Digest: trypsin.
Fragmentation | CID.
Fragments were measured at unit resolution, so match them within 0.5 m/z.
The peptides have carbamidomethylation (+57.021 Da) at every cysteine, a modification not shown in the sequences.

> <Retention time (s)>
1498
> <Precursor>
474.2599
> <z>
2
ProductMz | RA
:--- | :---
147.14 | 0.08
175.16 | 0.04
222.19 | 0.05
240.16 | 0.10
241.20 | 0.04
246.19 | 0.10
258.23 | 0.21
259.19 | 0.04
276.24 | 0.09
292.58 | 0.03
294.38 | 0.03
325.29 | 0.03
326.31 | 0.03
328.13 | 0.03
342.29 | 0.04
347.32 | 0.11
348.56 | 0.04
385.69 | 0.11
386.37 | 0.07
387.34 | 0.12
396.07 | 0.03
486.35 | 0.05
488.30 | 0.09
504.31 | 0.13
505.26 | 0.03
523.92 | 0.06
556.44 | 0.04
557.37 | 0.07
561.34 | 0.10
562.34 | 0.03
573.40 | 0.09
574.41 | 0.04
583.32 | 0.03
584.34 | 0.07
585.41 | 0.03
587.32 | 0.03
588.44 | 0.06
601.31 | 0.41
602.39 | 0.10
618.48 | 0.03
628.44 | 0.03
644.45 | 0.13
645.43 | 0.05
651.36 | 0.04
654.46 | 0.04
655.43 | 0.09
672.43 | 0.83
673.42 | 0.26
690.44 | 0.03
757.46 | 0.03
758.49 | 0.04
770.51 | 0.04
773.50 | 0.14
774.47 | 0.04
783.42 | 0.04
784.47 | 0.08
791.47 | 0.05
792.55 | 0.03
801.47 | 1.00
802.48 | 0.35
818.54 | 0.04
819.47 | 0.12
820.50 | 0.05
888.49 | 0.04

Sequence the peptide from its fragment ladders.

Precursor at m/z 474.2599 and 2+, hence neutral mass 946.505 Da.

From a start of water plus a proton (19.018), the y ions read from the C-terminal end:
y1 147.14: +128.12 = K/Q
y2 276.24: +129.10 = E
y3 347.32: +71.08 = A
y5 561.34: +214.02 = a gap, perhaps D + V, or L/I + T
y6 690.44: +129.10 = E
y7 791.47: +101.03 = T
From the last y ion to the intact peptide (MH+): 156.04 = R

Beginning at a proton (1.007), read the b ions from the N-terminus:
b2 258.23: +257.22 = a gap, perhaps A + W, or C(+57.02) + P, or E + K/Q, or R + T
b3 387.34: +129.11 = E
b4 488.30: +100.96 = T
b5 601.31: +113.01 = L/I
b6 672.43: +71.12 = A
b7 801.47: +129.04 = E
Beyond the last b ion, up to the whole peptide (MH+, less water): 128.03 = K/Q

RTETLAEK is the matched peptide, and its calculated mass is 946.508 Da. Telling L from I or K from Q takes more than these masses.

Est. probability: 99%
Assignments: 147.14 is y1, 276.24 is y2, 347.32 is y3, 561.34 is y5, 690.44 is y6, 791.47 is y7, 258.23 is b2, 387.34 is b3, 488.30 is b4, 601.31 is b5, 672.43 is b6, 801.47 is b7, 240.16 is b2-H2O, 583.32 is b5-H2O, 584.34 is b5-NH3, 654.46 is b6-H2O, 655.43 is b6-NH3, 783.42 is b7-H2O, 784.47 is b7-NH3, 573.40 is a5, 644.45 is a6, 773.50 is y7-H2O or a7, 562.34 is y5 13C, 585.41 is b5-NH3 13C, 602.39 is b5 13C, 792.55 is y7 13C, 802.48 is b7 13C